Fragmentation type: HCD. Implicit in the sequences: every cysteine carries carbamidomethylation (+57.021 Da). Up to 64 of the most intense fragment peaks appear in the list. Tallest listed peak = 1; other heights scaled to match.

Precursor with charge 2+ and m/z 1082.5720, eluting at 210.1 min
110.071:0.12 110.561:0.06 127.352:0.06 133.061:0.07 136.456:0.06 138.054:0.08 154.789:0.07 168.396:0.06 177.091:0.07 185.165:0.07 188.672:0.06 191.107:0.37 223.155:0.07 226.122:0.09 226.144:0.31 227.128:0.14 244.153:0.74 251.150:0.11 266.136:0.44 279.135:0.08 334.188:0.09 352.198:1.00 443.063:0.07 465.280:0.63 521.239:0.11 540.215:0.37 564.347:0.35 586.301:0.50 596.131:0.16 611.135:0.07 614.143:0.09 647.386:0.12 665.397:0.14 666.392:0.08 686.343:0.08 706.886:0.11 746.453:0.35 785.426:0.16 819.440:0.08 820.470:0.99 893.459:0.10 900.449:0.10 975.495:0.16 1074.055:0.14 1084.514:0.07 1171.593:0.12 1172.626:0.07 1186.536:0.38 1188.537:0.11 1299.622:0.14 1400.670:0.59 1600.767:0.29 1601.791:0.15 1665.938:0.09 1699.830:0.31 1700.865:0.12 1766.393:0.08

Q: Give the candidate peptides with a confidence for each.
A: TIHIVTVTINGDDAENARPK
P(correct): 0.99

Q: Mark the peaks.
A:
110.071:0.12[immonium H] 110.561:0.06[?] 127.352:0.06[?] 133.061:0.07[?] 136.456:0.06[?] 138.054:0.08[?] 154.789:0.07[?] 168.396:0.06[?] 177.091:0.07[?] 185.165:0.07[?] 188.672:0.06[?] 191.107:0.37[?] 223.155:0.07[internal IH-CO] 226.122:0.09[?] 226.144:0.31[?] 227.128:0.14[?] 244.153:0.74[?] 251.150:0.11[internal IH] 266.136:0.44[?] 279.135:0.08[?] 334.188:0.09[b3-H2O] 352.198:1.00[b3] 443.063:0.07[?] 465.280:0.63[b4] 521.239:0.11[?] 540.215:0.37[?] 564.347:0.35[b5] 586.301:0.50[?] 596.131:0.16[?] 611.135:0.07[?] 614.143:0.09[?] 647.386:0.12[b6-H2O] 665.397:0.14[b6] 666.392:0.08[?] 686.343:0.08[?] 706.886:0.11[?] 746.453:0.35[b7-H2O] 785.426:0.16[y7] 819.440:0.08[?] 820.470:0.99[?] 893.459:0.10[?] 900.449:0.10[y8] 975.495:0.16[y18++] 1074.055:0.14[p-NH3++] 1084.514:0.07[?] 1171.593:0.12[?] 1172.626:0.07[?] 1186.536:0.38[y11] 1188.537:0.11[?] 1299.622:0.14[y12] 1400.670:0.59[y13] 1600.767:0.29[y15] 1601.791:0.15[?] 1665.938:0.09[?] 1699.830:0.31[y16] 1700.865:0.12[?] 1766.393:0.08[?]

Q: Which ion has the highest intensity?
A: That peak, m/z 352.198, is b3: the first 3 residues (TIH), charge 1+.